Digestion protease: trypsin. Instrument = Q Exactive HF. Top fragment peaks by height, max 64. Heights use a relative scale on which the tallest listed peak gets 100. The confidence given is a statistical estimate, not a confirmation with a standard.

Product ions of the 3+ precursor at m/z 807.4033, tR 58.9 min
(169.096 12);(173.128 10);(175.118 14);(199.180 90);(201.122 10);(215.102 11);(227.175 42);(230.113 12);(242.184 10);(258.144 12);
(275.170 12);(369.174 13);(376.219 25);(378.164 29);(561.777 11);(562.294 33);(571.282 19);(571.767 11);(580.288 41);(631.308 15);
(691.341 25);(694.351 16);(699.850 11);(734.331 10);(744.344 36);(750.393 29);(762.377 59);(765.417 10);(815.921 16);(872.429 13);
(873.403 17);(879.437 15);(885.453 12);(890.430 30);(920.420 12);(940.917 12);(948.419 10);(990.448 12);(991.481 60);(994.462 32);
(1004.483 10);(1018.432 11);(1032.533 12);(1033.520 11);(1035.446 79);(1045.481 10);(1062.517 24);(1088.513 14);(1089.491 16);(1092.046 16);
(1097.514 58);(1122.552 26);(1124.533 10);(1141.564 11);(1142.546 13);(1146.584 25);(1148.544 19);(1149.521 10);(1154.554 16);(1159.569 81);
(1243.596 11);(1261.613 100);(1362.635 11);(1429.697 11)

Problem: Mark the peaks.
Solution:
y2 275.170
y3 376.219
y4 562.294
y5 691.341
y6 762.377
y7 890.430
y8 991.481
y9 1062.517
y10 1159.569
y10^2+ 580.288
y19^2+ 1097.514
b2 227.175
b9 1032.533
b10 1146.584
b11 1261.613
b11^2+ 631.308
b13 1429.697
y2-NH3 258.144
y7-H2O 872.429
y7-NH3 873.403
y9-NH3 1045.481
y10-H2O 1141.564
y10-NH3 1142.546
y10-H2O^2+ 571.282
y19-H2O^2+ 1088.513
b11-H2O 1243.596
a2 199.180
PA internal 169.096
LS-CO internal 173.128
LS internal 201.122
TQ internal 230.113

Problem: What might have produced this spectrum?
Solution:
1) ILSVDRNSFNDPATQAEWTQK, probability 99%
Probably mixed in: DVYIKDEPAFPYR/2 at m/z 806.91, with y1 175.118, b2 215.102, b3 378.164, y6 750.393, y7 879.437, y8 994.462, y9 1122.552